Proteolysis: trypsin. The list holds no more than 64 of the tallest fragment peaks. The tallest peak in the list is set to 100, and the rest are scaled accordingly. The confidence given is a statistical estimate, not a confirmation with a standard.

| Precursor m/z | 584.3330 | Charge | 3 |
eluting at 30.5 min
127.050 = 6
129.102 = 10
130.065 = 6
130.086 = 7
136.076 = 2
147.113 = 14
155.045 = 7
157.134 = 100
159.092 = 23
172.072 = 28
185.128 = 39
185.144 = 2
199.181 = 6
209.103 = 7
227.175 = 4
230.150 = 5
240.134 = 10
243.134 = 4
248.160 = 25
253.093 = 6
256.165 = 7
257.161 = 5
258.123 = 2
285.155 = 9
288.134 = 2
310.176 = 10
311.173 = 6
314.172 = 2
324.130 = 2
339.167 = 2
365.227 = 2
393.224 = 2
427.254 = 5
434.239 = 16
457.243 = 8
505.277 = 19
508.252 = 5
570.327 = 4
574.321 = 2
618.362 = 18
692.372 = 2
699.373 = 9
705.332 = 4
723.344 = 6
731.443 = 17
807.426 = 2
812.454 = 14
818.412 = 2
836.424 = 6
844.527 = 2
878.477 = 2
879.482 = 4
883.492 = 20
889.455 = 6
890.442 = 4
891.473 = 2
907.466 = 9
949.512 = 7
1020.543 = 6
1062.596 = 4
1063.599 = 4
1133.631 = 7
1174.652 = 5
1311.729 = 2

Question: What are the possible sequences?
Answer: AIALAHDNTLLLAWTK, probability 99%

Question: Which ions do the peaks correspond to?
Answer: 147.113: y1 +K, 248.160: y2 +T, 434.239: y3 +W, 505.277: y4 +A, 618.362: y5 +L, 731.443: y6 +L, 844.527: y7 +L, 1174.652: y10 +DNT, 185.128: b2 +AI, 256.165: b3 +A, 692.372: b7, 907.466: b9 +NT, 1020.543: b10 +L, 1133.631: b11 +L, 129.102: y1-H2O, 130.086: y1-NH3, 230.150: y2-H2O, 889.455: b9-H2O, 890.442: b9-NH3, 157.134: a2, 199.181: LL-CO internal, 209.103: AH internal, 227.175: LL internal, 253.093: HD internal, 258.123: AW internal, 288.134: WT internal, 324.130: AHD internal, 393.224: ALAH internal, 159.092: immonium W

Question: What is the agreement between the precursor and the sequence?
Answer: The computed m/z is 584.3332; the error is therefore -0.3 ppm.

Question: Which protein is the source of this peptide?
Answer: Transporter substrate-binding domain-containing protein (HGK51_05580, A0ABD7CE20, Helicobacter pylori), residues 192 to 207 (other genes whose proteins hold it: 5).

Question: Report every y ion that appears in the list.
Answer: y1, y2, y3, y4, y5, y6, y7 and y10.

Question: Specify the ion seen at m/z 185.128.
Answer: The signal at m/z 185.128 corresponds to b2, namely the first 2 residues (AI), charge 1+.